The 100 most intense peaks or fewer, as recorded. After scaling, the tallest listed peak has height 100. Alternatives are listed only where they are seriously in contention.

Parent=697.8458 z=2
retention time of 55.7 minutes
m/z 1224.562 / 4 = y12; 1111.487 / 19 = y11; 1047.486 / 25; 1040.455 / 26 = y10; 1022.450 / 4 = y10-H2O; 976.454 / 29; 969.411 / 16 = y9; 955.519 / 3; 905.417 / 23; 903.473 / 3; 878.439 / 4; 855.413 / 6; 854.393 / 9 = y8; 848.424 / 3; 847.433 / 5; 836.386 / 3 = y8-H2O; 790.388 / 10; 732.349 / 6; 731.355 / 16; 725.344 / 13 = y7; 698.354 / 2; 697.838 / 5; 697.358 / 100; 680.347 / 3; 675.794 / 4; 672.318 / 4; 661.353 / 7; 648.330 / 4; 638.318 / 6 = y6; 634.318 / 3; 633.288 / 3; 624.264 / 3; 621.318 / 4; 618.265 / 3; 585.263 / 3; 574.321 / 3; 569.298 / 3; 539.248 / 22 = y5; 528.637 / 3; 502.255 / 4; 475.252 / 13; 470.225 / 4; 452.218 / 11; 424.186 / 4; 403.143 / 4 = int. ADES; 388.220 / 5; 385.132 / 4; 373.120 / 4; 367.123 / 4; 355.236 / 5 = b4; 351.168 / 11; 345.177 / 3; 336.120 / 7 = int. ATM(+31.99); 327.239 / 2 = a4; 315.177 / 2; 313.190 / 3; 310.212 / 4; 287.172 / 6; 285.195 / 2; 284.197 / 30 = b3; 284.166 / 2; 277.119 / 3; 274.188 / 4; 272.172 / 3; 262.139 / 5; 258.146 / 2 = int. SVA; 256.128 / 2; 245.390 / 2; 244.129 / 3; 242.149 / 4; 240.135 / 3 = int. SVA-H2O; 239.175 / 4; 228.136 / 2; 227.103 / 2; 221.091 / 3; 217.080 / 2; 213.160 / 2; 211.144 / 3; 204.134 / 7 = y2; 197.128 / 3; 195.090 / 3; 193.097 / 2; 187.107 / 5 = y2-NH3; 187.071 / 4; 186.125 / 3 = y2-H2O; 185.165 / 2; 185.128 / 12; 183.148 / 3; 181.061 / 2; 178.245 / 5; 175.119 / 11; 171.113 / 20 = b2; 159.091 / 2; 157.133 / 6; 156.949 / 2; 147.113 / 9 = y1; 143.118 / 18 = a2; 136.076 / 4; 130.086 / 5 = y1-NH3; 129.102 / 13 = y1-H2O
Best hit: GILAADESVATM(+31.99)GK, 0.85
Mods: dioxidation on M12; Monoisotopic mass: 1393.6759 Da; Precursor error: +0.8 ppm; Matched intensity: 35%; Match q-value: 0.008

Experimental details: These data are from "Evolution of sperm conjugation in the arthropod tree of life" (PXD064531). The sample was digested using trypsin. Mass spectrometer used: Orbitrap Fusion Lumos.